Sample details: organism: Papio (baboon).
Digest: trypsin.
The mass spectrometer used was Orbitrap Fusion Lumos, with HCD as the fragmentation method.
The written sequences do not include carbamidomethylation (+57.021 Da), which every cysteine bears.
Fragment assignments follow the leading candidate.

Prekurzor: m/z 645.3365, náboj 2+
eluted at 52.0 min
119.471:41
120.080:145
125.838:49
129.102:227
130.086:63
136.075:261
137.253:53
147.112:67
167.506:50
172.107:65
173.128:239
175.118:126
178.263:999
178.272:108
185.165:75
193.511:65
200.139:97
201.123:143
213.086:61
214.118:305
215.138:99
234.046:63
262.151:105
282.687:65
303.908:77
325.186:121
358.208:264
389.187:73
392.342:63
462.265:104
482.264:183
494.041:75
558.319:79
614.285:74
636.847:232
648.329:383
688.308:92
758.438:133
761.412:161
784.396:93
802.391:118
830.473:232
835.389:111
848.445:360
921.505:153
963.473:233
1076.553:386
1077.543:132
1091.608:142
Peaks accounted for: 1076.553 y10+; 648.329 y6+; 848.445 y8+; 214.118 b2+; 358.208 y3-NH3+; 963.473 y9+; 761.412 y7+; 175.118 y1+; 262.151 y2+; 462.265 y4+
Match: VNLDSLGESISR (prob. 99%)
Elemental formula: C53H92N16O21 | Calculated monoisotopic mass: 1288.6623 Da | Precursor mass error: -3.0 ppm | Share of listed intensity explained: 32% | Bond coverage: 8 of 11 | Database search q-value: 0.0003 | From protein: Guanylate cyclase soluble subunit alpha-2 (GUCY1A2, A0A8I5NCL4) | Protein positions: 86-97 | Observed mass: 1288.658 Da